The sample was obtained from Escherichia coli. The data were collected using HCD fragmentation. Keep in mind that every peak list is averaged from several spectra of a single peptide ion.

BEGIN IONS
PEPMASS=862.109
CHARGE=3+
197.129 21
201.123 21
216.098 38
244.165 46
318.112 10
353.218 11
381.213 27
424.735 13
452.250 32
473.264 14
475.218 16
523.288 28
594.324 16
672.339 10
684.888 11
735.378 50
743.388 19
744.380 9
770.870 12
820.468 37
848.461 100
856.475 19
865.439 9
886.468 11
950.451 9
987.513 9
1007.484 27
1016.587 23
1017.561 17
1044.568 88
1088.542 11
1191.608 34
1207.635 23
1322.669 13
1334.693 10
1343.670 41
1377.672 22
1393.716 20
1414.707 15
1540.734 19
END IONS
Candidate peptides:
  RTISYNLPVYN[Deamidated]AFGMIEQEIPK	0.99
Chemical formula: C118H182N28O35S
Theoretical neutral mass: 2583.3043 Da
Bonds covered: 11 of 21
From protein: Curved DNA-binding protein (cbpA, P36659)
Order taken from the database: R1-N6, F13-G14, E17-I20, P21-K22
Peak annotations: int PV (197.129) | int IS (201.123) | y2 (244.165) | b7++ (424.735) | b8++ (473.264) | int PVYN[Deamidated] (475.218) | b6 (735.378) | y6 (743.388) | y6 iso1 (744.380) | a7 (820.468) | b7 (848.461) | y7 (856.475) | y8 (987.513) | a9 (1016.587) | b9 (1044.568) | y10 (1191.608) | b10 (1207.635) | b11 (1322.669) | y12 (1377.672) | b12 (1393.716)